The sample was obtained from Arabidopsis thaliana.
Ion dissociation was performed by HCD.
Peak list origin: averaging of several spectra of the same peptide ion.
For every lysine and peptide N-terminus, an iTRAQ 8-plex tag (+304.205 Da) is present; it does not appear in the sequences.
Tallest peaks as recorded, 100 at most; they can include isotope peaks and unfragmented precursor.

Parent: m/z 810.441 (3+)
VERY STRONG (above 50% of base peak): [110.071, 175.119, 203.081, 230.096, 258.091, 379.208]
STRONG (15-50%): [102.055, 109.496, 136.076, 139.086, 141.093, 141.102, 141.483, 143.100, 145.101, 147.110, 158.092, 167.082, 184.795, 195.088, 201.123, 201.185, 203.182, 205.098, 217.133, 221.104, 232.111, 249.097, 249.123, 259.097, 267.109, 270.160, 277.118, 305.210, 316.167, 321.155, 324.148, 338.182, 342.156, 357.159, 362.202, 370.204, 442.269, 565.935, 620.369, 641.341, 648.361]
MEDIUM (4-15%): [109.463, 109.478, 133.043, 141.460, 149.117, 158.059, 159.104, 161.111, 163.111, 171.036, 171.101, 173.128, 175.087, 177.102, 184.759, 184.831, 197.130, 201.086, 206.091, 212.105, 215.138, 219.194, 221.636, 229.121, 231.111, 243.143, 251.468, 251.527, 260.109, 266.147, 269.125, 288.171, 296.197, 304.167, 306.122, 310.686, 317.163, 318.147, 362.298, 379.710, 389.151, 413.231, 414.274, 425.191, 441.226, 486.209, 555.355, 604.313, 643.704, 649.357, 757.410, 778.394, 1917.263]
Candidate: HLSDPFGNNLLTVIAGTAER 90%
Molecular formula: C100[13C]7H173N30[15N]O33; Theoretical neutral mass: 2428.3017 Da; Explained intensity: 23%; Cleavages seen: 6 of 19; Species: Arabidopsis thaliana; Order taken from the database: S3-D4, P5-I14, A15-A18
What each peak is:
175.12,y1 +R
304.17,y2 +E
604.31,y6
442.27,b1 +H
221.64,b1++
555.36,b2 +L
757.41,b4 +SD
379.21,b4++
158.09,y1-NH3
370.20,b4-H2O++
414.27,a1
102.06,Imm-E
110.07,Imm-H
305.21,tag ion
379.71,b4++ M+1